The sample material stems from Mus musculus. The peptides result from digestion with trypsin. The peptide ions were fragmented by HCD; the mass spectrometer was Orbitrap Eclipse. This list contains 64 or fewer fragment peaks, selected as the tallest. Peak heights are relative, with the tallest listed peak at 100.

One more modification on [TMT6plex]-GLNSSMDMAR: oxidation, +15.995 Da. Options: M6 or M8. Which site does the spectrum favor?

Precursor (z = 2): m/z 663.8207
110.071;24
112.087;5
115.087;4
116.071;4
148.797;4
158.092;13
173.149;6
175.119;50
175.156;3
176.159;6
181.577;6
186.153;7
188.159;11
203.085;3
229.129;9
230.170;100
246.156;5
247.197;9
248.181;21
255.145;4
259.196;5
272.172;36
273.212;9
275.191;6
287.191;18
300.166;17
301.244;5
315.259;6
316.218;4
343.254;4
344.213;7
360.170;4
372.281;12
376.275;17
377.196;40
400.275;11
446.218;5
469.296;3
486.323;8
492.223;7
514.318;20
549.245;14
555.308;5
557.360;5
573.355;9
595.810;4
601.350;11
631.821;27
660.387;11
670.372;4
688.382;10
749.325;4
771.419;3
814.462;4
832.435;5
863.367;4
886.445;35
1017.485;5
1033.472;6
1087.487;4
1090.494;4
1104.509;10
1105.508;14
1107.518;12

ion(s): y3 at 377.196 and y4 at 492.223 | fits: M6 | does not fit: M8. The modification resides on M6; written in full, [TMT6plex]-GLNSSM[Oxidation]DMAR.

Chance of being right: 0.99
Assigned peaks:
| m/z | ion |
|---|---|
| 112.087 | immonium R-NH3 |
| 158.092 | y1-NH3 |
| 175.119 | y1 |
| 229.129 | y2-NH3 |
| 230.170 | whole tag |
| 246.156 | y2 |
| 259.196 | a1 |
| 287.191 | b1 |
| 360.170 | y3-NH3 |
| 372.281 | a2 |
| 377.196 | y3 |
| 400.275 | b2 |
| 486.323 | a3 |
| 492.223 | y4 |
| 514.318 | b3 |
| 573.355 | a4 |
| 601.350 | b4 |
| 631.821 | p-CH4SO^2+ |
| 660.387 | a5 |
| 670.372 | b5-H2O |
| 688.382 | b5 |
| 749.325 | y7-CH4SO |
| 771.419 | b6-CH4SO |
| 863.367 | y8-CH4SO |
| 886.445 | b7-CH4SO |
| 1017.485 | b8-CH4SO |